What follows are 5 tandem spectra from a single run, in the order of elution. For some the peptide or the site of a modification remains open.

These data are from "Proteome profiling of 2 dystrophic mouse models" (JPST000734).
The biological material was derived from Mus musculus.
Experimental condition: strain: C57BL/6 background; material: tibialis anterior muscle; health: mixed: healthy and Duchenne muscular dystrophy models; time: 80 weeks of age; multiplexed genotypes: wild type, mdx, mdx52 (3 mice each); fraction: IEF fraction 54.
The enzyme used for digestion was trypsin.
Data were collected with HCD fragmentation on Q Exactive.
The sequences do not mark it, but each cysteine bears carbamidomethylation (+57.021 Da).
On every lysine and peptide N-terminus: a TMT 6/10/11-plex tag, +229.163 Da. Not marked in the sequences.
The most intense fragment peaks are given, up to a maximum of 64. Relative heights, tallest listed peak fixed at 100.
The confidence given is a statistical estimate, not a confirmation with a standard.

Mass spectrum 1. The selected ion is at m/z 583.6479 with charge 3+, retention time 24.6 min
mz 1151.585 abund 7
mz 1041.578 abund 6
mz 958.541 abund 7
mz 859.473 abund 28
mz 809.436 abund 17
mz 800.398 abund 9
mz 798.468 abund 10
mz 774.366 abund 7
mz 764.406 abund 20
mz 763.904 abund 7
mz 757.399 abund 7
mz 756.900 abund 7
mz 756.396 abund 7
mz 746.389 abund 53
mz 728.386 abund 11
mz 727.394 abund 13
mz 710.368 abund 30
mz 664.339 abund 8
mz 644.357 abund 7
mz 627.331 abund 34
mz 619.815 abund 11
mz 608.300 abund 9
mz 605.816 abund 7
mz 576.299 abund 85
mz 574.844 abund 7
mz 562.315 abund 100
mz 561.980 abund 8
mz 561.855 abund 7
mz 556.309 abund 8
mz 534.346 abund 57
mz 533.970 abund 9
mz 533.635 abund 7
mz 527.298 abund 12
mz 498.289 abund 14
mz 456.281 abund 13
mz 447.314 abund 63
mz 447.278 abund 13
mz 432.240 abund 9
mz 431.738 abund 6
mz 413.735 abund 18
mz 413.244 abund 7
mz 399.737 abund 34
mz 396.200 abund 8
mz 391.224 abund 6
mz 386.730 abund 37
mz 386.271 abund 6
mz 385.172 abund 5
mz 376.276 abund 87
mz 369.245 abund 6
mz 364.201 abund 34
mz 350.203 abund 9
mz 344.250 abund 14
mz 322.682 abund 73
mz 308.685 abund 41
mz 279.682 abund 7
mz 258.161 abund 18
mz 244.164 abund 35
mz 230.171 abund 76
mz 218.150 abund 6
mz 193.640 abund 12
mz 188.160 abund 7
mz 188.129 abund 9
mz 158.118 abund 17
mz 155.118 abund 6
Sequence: REEM[Oxidation]VLDD[Dehydrated]SAK
Match confidence: tentative
Competing matches: REEM[Oxidation]VLD[Dehydrated]DSAK [tentative]
Ion assignments for the leading candidate:
562.315  precursor-64^3
376.276  y1
230.171  cleaved tag
322.682  b3^2
447.314  y2
534.346  y3
746.389  y5
627.331  b3-17
859.473  y6
258.161  b2^2
498.289  b2-17
727.394  b4-64
193.640  b1^2
608.300  b8^2
396.200  b4^2
958.541  y7
774.366  b4-17
1151.585  b8-64
644.357  b3
1041.578  y8-64
386.271  b1

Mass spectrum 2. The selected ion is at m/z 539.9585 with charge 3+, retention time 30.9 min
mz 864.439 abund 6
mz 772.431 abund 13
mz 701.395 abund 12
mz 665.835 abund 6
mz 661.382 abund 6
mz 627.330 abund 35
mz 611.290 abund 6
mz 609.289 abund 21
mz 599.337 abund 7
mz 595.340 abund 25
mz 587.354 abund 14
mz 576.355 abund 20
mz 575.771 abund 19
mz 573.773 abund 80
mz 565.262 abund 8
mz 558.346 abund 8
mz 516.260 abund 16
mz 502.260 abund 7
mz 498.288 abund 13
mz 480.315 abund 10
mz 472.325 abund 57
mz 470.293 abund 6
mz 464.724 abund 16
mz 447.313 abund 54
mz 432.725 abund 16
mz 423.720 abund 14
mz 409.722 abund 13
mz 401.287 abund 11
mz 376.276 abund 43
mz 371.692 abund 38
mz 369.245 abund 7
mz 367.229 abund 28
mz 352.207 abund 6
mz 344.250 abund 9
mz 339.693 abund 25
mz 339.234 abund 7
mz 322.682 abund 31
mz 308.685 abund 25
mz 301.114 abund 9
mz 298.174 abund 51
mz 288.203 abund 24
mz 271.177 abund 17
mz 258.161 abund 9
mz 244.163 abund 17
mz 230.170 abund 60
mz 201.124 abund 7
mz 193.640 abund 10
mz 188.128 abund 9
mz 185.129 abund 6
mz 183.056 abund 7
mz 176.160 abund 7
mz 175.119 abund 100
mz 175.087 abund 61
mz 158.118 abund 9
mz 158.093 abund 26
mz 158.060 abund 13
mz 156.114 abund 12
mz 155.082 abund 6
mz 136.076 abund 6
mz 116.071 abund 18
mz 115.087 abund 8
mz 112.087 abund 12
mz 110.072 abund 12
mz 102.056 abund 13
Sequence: REEW[Oxidation]ANDALLR
Match confidence: fairly confident
Ion assignments:
175.119  y1
573.773  b7^2
230.170  cleaved tag
472.325  y4
627.330  b3-17
322.682  b3^2
158.093  y1-17
288.203  y2
609.289  b8^2
271.177  y2-17
516.260  b6^2
423.720  b4^2
587.354  y5
498.288  b2-17
102.056  imm E
772.431  y7
112.087  imm R-17
701.395  y6
401.287  y3
193.640  b1^2
301.114  internal AND
258.161  b2^2
565.262  b7-17^2
665.835  b9^2
185.129  internal AL

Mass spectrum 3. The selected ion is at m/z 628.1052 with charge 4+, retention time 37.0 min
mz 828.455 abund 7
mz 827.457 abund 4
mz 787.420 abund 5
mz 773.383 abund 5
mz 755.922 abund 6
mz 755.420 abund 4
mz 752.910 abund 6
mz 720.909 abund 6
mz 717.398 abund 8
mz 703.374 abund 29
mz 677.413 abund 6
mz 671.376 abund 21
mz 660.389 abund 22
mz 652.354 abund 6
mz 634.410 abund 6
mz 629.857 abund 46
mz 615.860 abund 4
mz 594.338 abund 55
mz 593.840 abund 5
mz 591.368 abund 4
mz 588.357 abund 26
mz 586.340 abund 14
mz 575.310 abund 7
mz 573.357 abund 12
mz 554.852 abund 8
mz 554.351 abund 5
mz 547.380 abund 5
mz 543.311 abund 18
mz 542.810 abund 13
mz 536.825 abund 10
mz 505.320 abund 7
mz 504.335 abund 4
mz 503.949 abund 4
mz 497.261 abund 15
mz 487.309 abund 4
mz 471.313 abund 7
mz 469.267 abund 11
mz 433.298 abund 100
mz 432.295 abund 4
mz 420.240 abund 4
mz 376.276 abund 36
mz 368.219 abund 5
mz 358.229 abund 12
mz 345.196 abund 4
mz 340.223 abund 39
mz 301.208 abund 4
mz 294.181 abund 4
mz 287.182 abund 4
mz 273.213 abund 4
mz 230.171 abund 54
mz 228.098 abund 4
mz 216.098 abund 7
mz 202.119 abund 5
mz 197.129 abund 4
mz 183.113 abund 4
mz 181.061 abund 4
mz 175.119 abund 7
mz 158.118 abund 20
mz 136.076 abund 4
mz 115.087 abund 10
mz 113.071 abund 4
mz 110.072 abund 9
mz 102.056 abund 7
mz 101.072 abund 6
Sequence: QLDEKDAM[Oxidation]VSQ[Deamidated]LSRGK
Match confidence: leaning
Competing matches: QLDEKDAM[Oxidation]VSQLSRGK selected as M+1 [doubtful]
Ion assignments for the leading candidate:
433.298  y2
594.338  b6^2
230.171  cleaved tag
629.857  b7^2
376.276  y1
703.374  b8^2
586.340  b3
358.229  b1
536.825  b5^2
102.056  imm E
471.313  b2
101.072  imm Q
752.910  b9^2
787.420  b10-18^2
487.309  internal EK

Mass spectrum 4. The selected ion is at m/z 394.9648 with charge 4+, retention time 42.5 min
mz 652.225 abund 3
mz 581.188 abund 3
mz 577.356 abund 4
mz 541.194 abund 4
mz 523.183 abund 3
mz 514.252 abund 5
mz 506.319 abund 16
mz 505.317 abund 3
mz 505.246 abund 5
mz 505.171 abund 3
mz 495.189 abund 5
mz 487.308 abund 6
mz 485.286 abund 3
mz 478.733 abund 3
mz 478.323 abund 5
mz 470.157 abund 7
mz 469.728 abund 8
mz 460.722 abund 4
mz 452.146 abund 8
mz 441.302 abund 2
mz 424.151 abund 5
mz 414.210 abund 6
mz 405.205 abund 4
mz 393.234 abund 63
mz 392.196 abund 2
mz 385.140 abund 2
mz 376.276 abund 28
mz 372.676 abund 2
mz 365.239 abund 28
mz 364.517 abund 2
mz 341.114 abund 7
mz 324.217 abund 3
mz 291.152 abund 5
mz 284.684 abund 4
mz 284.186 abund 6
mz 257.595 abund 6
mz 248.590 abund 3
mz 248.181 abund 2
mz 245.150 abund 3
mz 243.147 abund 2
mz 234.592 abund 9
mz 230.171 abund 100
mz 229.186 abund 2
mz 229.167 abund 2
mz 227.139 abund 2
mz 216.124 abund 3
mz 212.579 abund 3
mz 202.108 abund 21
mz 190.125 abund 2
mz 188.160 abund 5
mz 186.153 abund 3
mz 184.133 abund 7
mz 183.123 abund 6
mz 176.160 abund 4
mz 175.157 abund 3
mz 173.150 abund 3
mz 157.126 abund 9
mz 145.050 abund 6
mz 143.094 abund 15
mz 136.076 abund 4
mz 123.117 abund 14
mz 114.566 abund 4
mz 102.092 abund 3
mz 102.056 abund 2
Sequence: no confident match

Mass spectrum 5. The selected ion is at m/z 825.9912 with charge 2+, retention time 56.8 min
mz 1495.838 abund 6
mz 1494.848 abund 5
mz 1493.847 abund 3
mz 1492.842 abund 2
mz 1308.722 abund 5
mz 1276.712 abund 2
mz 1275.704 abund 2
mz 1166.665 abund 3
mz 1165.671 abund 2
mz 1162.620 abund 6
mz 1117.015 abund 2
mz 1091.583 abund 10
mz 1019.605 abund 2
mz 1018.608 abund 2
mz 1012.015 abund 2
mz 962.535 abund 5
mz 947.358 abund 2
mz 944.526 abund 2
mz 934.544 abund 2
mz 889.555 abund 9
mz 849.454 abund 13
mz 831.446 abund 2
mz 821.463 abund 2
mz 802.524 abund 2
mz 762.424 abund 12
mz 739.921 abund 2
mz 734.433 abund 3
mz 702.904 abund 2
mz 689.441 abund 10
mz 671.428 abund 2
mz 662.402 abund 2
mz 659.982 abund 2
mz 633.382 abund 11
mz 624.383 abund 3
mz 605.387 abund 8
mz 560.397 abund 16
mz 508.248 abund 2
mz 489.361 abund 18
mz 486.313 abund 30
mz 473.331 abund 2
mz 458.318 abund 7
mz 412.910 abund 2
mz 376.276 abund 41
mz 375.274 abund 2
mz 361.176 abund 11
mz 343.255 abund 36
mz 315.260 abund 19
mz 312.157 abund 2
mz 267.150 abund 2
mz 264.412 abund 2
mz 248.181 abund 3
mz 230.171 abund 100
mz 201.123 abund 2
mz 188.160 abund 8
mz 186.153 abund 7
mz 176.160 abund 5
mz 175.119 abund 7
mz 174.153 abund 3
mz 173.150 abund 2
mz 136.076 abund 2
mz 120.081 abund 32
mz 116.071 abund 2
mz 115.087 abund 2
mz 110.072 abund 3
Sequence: LE[Methyl]FESLEALK
Match confidence: fairly confident
Ion assignments:
230.171  cleaved tag
376.276  y1
343.255  b1
120.081  imm F
486.313  b2
315.260  a1
489.361  y2
560.397  y3
849.454  b5
762.424  b4
633.382  b3
1091.583  b7
689.441  y4
889.555  y6
605.387  a3
458.318  a2
1162.620  b8
1308.722  y9
962.535  b6
1166.665  y8 M+1
734.433  a4
802.524  y5
1276.712  b9 M+1
201.123  internal SL
944.526  b6-18
1165.671  y8
1019.605  y7 M+1
1275.704  b9
671.428  y4-18
1018.608  y7
831.446  b5-18
821.463  a5
934.544  a6